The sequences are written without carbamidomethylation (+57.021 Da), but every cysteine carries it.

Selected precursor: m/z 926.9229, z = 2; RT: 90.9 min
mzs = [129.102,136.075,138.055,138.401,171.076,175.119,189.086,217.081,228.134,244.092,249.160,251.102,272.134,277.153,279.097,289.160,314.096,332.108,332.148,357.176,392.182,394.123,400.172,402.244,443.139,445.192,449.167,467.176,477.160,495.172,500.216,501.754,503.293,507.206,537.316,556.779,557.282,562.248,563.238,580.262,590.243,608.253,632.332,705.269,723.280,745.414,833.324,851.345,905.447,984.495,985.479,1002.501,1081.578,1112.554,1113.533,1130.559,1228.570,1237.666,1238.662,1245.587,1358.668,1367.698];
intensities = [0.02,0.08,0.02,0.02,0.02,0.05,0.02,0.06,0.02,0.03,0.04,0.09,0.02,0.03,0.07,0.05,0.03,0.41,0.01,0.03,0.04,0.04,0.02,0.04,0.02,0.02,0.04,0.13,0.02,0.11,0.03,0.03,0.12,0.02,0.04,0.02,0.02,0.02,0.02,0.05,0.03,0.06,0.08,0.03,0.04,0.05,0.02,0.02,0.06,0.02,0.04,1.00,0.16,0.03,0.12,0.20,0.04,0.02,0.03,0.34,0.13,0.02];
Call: TDDYLDQPCLETINR (99%)
Mods: only the fixed ones
Theoretical neutral mass: 1851.8309 Da
Precursor mass error: +0.2 ppm
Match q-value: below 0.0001
Taxon: Mus musculus
Annotation:
| m/z | ion |
|---|---|
| 136.075 | imm. Y |
| 175.119 | y1 |
| 189.086 | a2 |
| 217.081 | b2 |
| 228.134 | internal-IN |
| 244.092 | internal-DQ |
| 249.160 | internal-YL-CO |
| 251.102 | internal-DY-CO |
| 272.134 | y2-NH3 |
| 277.153 | internal-YL |
| 279.097 | internal-DY |
| 289.160 | y2 |
| 314.096 | b3-H2O |
| 332.108 | b3 |
| 357.176 | internal-LDQ |
| 392.182 | internal-DYL |
| 394.123 | internal-DDY |
| 402.244 | y3 |
| 467.176 | a4 |
| 477.160 | b4-H2O |
| 495.172 | b4 |
| 500.216 | internal-PCLE |
| 501.754 | y8++ |
| 503.293 | y4 |
| 507.206 | internal-DDYL |
| 556.779 | y9-H2O++ |
| 557.282 | y9-H2O++ M+1 |
| 580.262 | a5 |
| 590.243 | b5-H2O |
| 608.253 | b5 |
| 632.332 | y5 |
| 705.269 | b6-H2O |
| 723.280 | b6 |
| 745.414 | y6 |
| 833.324 | b7-H2O |
| 851.345 | b7 |
| 905.447 | y7 |
| 984.495 | y8-H2O |
| 985.479 | y8-NH3 |
| 1002.501 | y8 |
| 1112.554 | y9-H2O |
| 1113.533 | y9-NH3 |
| 1130.559 | y9 |
| 1228.570 | y10-NH3 |
| 1245.587 | y10 |
| 1358.668 | y11 |

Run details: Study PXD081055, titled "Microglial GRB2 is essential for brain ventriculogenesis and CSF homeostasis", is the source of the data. Taxonomy: Mus musculus. Sample details: material: whole brain; genotype: wild type (Grb2 fl/fl control). The proteins had been digested by trypsin. Which instrument and fragmentation? Q Exactive Plus and HCD.